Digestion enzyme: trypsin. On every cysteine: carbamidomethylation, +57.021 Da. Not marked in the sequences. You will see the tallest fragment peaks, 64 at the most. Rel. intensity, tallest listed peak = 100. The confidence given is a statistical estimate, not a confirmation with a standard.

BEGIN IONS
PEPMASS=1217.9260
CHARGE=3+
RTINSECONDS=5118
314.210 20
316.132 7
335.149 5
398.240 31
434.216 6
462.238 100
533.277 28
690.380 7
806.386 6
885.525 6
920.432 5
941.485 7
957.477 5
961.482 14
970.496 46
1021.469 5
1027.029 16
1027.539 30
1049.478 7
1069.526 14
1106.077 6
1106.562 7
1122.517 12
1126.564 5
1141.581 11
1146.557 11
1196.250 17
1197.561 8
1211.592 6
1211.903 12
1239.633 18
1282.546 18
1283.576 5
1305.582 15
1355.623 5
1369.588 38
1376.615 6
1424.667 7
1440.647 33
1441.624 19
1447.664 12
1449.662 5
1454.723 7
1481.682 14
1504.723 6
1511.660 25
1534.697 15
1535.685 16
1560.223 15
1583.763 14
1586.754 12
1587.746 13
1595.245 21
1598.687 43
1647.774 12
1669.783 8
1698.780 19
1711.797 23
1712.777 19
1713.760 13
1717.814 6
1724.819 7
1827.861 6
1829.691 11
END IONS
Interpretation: TIVYNVNHQGLTNEDKIISAASCTTNCLAPM(ox)AK as its M+1 isotope
Confidence: strong
PTMs: oxidation on M31
Chemical formula: C153H252N44O53S3
Theoretical neutral mass: 3649.7539 Da
Explained intensity: 80%
Observed mass: 3650.756 Da (M+1 peak)
Order not fixed by the main ion series: T1-V3, N5-V6, N7-H8, T12-N13, K16-I17, C27-L28, P30-K33
Peak labels:
m/z 314.21: b(3)+
m/z 316.13: int(APM(ox))
m/z 398.24: y(4)-CH4SO+
m/z 462.24: y(4)+
m/z 533.28: y(5)+
m/z 690.38: b(6)+
m/z 806.39: y(7)+
m/z 920.43: y(8)+
m/z 941.49: b(8)+
m/z 957.48: y(9)-CH4SO+
m/z 961.48: b(17)-H2O++
m/z 970.50: b(17)++
m/z 1021.47: y(9)+
m/z 1027.03: b(18)++
m/z 1027.54: b(18)++ isotope
m/z 1069.53: b(9)+
m/z 1106.08: b(20)++
m/z 1122.52: y(10)+
m/z 1126.56: b(10)+
m/z 1141.58: b(21)++
m/z 1196.25: parent-CH4SO+++
m/z 1197.56: y(22)-H2O++
m/z 1211.59: parent-H2O+++
m/z 1211.90: parent-NH3+++
m/z 1239.63: b(11)+
m/z 1282.55: y(11)+
m/z 1305.58: y(12)-CH4SO+
m/z 1355.62: y(25)++
m/z 1369.59: y(12)+
m/z 1376.62: y(13)-CH4SO+
m/z 1440.65: y(13)+
m/z 1447.66: y(14)-CH4SO+
m/z 1454.72: b(13)+
m/z 1511.66: y(14)+
m/z 1534.70: y(15)-CH4SO+
m/z 1583.76: b(14)+
m/z 1586.75: b(29)-NH3++
m/z 1587.75: y(29)++
m/z 1595.25: b(29)++
m/z 1598.69: y(15)+
m/z 1647.77: y(16)-CH4SO+
m/z 1698.78: b(15)+
m/z 1711.80: y(16)+